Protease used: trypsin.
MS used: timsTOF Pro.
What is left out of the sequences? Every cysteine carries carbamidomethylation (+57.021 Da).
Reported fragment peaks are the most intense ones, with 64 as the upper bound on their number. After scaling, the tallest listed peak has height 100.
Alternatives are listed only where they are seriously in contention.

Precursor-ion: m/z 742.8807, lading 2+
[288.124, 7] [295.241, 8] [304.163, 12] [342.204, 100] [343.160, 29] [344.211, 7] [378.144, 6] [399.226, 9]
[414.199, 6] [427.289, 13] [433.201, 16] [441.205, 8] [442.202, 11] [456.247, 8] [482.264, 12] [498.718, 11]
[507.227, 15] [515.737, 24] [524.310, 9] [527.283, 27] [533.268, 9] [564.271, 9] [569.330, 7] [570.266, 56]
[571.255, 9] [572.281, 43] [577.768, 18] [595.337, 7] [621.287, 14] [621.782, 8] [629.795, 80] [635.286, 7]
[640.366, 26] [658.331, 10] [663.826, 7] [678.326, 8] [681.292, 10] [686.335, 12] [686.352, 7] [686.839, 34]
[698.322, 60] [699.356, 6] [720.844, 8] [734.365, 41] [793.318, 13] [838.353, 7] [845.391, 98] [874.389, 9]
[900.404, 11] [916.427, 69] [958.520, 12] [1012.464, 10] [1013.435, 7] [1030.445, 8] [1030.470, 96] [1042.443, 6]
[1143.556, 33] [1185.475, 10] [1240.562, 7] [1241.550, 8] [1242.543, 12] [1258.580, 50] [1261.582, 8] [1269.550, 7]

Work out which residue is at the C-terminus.
It is arginine (R).

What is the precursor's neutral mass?
By the relation M = (m/z − 1.00728) × 2, M is 1483.747 Da.

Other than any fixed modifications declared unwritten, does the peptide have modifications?
Modifications to report: none.

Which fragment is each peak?
y2 +ER 304.163
y3 +E 433.201
y4 +H 570.266
y5 +Q 698.322
y6 +F 845.391
y7 +A 916.427
y8 +N 1030.470
y8(2+) 515.737
y9 +I 1143.556
y9(2+) 572.281
y10 +D 1258.580
y10(2+) 629.795
y11(2+) +I 686.335
b3 +LID 342.204
b5 +IN 569.330
b6 +A 640.366
y5-NH3 681.292
y8-H2O 1012.464
y8-NH3 1013.435
y8-NH3(2+) 507.227
y10-H2O 1240.562
y10-NH3 1241.550
y10-NH3(2+) 621.287
p-NH3(2+) 734.365
internal DIN 343.160
internal DINA 414.199
internal IDIN 456.247
y10-NH3 M+1 1242.543

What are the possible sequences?
LIDINAFQHEER
Probability: 0.99

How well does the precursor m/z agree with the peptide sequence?
Against the calculated m/z of 742.8782, the error is +3.3 ppm.

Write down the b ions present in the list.
b3, b5 and b6.